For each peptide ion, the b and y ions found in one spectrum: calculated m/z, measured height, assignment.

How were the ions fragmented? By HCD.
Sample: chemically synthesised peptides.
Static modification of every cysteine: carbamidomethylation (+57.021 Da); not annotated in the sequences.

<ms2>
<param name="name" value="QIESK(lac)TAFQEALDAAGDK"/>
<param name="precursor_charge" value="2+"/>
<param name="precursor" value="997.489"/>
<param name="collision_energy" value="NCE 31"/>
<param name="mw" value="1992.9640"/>
<peak_list>
  <ion productMz="147.113" abundance="0.346" ion="y1"/>
  <ion productMz="242.150" abundance="0.570" ion="b2"/>
  <ion productMz="262.140" abundance="0.177" ion="y2"/>
  <ion productMz="319.161" abundance="0.562" ion="y3"/>
  <ion productMz="371.193" abundance="0.768" ion="b3"/>
  <ion productMz="390.198" abundance="0.651" ion="y4"/>
  <ion productMz="458.225" abundance="0.240" ion="b4"/>
  <ion productMz="461.235" abundance="1.000" ion="y5"/>
  <ion productMz="509.246" abundance="0.024" ion="y10++"/>
  <ion productMz="576.262" abundance="0.696" ion="y6"/>
  <ion productMz="617.801" abundance="0.029" ion="b10++"/>
  <ion productMz="618.299" abundance="0.032" ion="y12++"/>
  <ion productMz="658.341" abundance="0.115" ion="b5"/>
  <ion productMz="668.823" abundance="0.005" ion="y13++"/>
  <ion productMz="689.346" abundance="0.418" ion="y7"/>
  <ion productMz="759.388" abundance="0.060" ion="b6"/>
  <ion productMz="760.384" abundance="0.606" ion="y8"/>
  <ion productMz="830.425" abundance="0.053" ion="b7"/>
  <ion productMz="876.918" abundance="0.007" ion="y16++"/>
  <ion productMz="889.426" abundance="0.499" ion="y9"/>
  <ion productMz="924.437" abundance="0.034" ion="b17++"/>
  <ion productMz="977.494" abundance="0.034" ion="b8"/>
  <ion productMz="1017.485" abundance="0.422" ion="y10"/>
  <ion productMz="1105.552" abundance="0.010" ion="b9"/>
  <ion productMz="1164.553" abundance="0.784" ion="y11"/>
  <ion productMz="1234.595" abundance="0.016" ion="b10"/>
  <ion productMz="1235.590" abundance="0.649" ion="y12"/>
  <ion productMz="1305.632" abundance="0.008" ion="b11"/>
  <ion productMz="1336.638" abundance="0.918" ion="y13"/>
  <ion productMz="1418.716" abundance="0.004" ion="b12"/>
  <ion productMz="1536.754" abundance="0.110" ion="y14"/>
  <ion productMz="1623.786" abundance="0.176" ion="y15"/>
  <ion productMz="1752.829" abundance="0.214" ion="y16"/>
</peak_list>
</ms2>

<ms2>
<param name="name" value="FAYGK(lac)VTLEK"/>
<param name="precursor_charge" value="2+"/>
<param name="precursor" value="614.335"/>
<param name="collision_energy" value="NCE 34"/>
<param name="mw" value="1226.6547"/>
<peak_list>
  <ion productMz="147.113" abundance="0.438" ion="y1"/>
  <ion productMz="219.113" abundance="1.000" ion="b2"/>
  <ion productMz="276.155" abundance="0.138" ion="y2"/>
  <ion productMz="382.176" abundance="0.112" ion="b3"/>
  <ion productMz="389.239" abundance="0.101" ion="y3"/>
  <ion productMz="490.287" abundance="0.321" ion="y4"/>
  <ion productMz="505.282" abundance="0.084" ion="y8++"/>
  <ion productMz="589.356" abundance="0.169" ion="y5"/>
  <ion productMz="789.472" abundance="0.185" ion="y6"/>
  <ion productMz="846.493" abundance="0.439" ion="y7"/>
  <ion productMz="1009.556" abundance="0.334" ion="y8"/>
  <ion productMz="1080.594" abundance="0.135" ion="y9"/>
</peak_list>
</ms2>

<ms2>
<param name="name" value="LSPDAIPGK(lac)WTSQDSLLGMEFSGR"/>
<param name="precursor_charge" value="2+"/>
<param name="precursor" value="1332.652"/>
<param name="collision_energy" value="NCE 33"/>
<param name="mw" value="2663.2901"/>
<peak_list>
  <ion productMz="175.119" abundance="0.224" ion="y1"/>
  <ion productMz="201.123" abundance="0.299" ion="b2"/>
  <ion productMz="232.140" abundance="0.135" ion="y2"/>
  <ion productMz="298.176" abundance="0.050" ion="b3"/>
  <ion productMz="319.172" abundance="0.237" ion="y3"/>
  <ion productMz="413.203" abundance="0.108" ion="b4"/>
  <ion productMz="466.241" abundance="0.557" ion="y4"/>
  <ion productMz="484.240" abundance="1.000" ion="b5"/>
  <ion productMz="595.283" abundance="0.284" ion="y5"/>
  <ion productMz="597.324" abundance="0.297" ion="b6"/>
  <ion productMz="726.324" abundance="0.108" ion="y6"/>
  <ion productMz="783.345" abundance="0.772" ion="y7"/>
  <ion productMz="896.429" abundance="0.333" ion="y8"/>
  <ion productMz="1009.514" abundance="0.155" ion="y9"/>
  <ion productMz="1034.494" abundance="0.113" ion="y18++"/>
  <ion productMz="1035.514" abundance="0.962" ion="b19++"/>
  <ion productMz="1096.546" abundance="0.628" ion="y10"/>
  <ion productMz="1126.554" abundance="0.064" ion="y20++"/>
  <ion productMz="1211.573" abundance="0.146" ion="y11"/>
  <ion productMz="1339.631" abundance="0.068" ion="y12"/>
  <ion productMz="1426.663" abundance="0.261" ion="y13"/>
  <ion productMz="1527.711" abundance="0.220" ion="y14"/>
  <ion productMz="1713.790" abundance="0.172" ion="y15"/>
</peak_list>
</ms2>